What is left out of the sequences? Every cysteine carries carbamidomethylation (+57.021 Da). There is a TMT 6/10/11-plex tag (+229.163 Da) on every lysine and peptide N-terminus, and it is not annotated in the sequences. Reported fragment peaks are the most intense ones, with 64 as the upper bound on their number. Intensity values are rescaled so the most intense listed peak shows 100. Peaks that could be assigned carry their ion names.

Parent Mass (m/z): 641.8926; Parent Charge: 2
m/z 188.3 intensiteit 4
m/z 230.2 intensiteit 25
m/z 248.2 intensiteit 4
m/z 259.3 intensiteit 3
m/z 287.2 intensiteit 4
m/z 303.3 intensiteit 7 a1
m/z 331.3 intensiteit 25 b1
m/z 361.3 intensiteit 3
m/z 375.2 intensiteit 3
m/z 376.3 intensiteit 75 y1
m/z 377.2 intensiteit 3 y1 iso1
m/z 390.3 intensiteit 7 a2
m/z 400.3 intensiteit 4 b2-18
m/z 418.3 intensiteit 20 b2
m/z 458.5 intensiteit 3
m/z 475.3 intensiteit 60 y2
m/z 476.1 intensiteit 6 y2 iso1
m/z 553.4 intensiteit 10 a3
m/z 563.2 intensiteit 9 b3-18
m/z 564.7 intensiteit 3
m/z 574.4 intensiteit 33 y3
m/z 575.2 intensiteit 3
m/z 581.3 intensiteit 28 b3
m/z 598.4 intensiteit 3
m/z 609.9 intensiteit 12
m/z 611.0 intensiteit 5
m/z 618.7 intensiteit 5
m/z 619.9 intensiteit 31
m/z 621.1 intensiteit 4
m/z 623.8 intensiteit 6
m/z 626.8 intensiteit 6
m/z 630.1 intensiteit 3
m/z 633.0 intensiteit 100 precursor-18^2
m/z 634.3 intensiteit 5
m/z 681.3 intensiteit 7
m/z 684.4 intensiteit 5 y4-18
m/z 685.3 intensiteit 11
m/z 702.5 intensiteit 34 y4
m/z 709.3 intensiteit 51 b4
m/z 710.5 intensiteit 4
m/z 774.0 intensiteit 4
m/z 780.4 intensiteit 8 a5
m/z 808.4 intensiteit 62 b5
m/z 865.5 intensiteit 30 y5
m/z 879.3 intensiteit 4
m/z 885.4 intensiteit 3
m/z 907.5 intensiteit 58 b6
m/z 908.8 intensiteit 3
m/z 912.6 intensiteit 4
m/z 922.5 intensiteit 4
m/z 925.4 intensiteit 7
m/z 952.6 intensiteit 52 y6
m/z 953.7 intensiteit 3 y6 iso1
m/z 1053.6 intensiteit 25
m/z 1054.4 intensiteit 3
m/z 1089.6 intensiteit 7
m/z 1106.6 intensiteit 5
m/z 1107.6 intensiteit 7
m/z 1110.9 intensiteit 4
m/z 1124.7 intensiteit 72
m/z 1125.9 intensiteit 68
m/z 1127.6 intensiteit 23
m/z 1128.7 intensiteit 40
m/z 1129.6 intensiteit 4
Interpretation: TSYQVVK - 99%
Formula: C53[13C]8H101N11[15N]2O16
Precursor error: +0.6 ppm
Intensity explained: 61%
Bonds covered: 6 of 6
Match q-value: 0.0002
Protein: Battenin (PAPYR_4760, A0ABQ8ULC4)
Residues: 499-505
Observed mass: 1281.771 Da
Residues whose order the peaks leave open: none

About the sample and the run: Species: Paratrimastix pyriformis. Experimental condition: material: cells; tmt channels: differential centrifugation subcellular fractions (LOPIT). For digestion, trypsin was used. Acquisition details: instrument Orbitrap Fusion, fragmentation CID. Fragment m/z values are accurate only to about 0.5.